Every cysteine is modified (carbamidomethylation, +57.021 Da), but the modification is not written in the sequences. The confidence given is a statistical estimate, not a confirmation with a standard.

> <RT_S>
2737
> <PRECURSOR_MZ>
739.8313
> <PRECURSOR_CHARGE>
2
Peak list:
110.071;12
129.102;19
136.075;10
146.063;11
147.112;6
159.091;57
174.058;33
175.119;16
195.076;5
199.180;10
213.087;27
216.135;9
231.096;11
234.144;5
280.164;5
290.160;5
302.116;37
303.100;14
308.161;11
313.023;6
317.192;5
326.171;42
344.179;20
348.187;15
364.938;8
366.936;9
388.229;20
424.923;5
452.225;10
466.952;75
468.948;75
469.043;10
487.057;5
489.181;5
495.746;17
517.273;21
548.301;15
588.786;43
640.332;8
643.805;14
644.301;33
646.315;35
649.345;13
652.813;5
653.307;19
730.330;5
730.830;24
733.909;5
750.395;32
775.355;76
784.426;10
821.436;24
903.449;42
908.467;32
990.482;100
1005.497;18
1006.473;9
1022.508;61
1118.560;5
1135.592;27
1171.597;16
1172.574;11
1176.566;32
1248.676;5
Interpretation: [Carbamyl]-MQWSKEEEAAAR
Probability: 90%
Precursor error: -9.4 ppm
Share of listed intensity explained: 41%
Bond coverage: 10 of 11
Protein: tRNA N(3)-cytidine methyltransferase METTL8, mitochondrial (METTL8, Q9H825)
Position in protein: 51-62
Measured neutral mass: 1477.648 Da
Identified fragments:
175.119	y1
317.192	y3
388.229	y4
517.273	y5
646.315	y6
775.355	y7
903.449	y8
452.225	y8++
990.482	y9
495.746	y9++
1176.566	y10
588.786	y10++
652.813	y11++
643.805	y11-H2O++
644.301	y11-NH3++
730.830	prec-H2O++
216.135	internal-SK
159.091	imm. W

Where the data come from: Sample from Homo sapiens. Precursors were fragmented using HCD.